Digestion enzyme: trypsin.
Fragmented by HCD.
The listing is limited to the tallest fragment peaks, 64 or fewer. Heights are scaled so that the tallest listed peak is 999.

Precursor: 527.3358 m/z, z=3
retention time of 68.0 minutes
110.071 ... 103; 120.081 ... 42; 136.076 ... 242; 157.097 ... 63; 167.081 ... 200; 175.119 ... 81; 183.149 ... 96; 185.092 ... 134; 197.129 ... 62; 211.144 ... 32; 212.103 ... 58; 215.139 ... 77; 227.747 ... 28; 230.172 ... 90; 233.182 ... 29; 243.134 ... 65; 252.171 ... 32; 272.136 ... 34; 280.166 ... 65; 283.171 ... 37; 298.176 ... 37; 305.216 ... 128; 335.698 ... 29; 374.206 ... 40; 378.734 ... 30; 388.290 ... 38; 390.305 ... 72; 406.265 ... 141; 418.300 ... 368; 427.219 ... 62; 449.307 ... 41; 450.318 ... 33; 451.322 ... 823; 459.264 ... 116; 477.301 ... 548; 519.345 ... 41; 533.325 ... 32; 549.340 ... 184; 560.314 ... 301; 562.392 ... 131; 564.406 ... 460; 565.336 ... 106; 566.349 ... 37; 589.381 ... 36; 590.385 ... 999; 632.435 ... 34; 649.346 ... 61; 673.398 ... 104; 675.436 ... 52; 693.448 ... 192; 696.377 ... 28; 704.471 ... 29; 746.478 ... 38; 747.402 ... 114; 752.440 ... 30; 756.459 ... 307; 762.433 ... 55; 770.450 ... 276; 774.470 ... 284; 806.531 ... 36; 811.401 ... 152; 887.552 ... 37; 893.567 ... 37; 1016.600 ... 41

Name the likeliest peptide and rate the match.
(+304.21)-TALPSLELK(+304.21) - near certain, 99%

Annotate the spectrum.
157.097 [PS-CO internal], 167.081 [PS-H2O internal], 183.149 [LP-CO internal], 185.092 [PS internal], 211.144 [LP internal], 215.139 [LE-CO internal], 243.134 [LE internal], 280.166 [LPS-H2O internal], 298.176 [LPS internal], 305.216 [intact tag], 406.265 [b1+], 427.219 [PSLE internal], 449.307 [a2+], 451.322 [y1+], 477.301 [b2+], 562.392 [a3+], 564.406 [y2+], 590.385 [b3+], 675.436 [y3-H2O+], 693.448 [y3+], 746.478 [a5+], 756.459 [b5-H2O+], 774.470 [b5+], 806.531 [y4+], 887.552 [b6+], 893.567 [y5+], 1016.600 [b7+]

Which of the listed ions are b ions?
b1, b2, b3, b5, b6 and b7.

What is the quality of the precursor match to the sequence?
The error is +0.9 ppm, given a calculated m/z of 527.3353.

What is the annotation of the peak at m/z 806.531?
That peak, m/z 806.531, is y4+: the last 4 residues (LELK), charge 1+.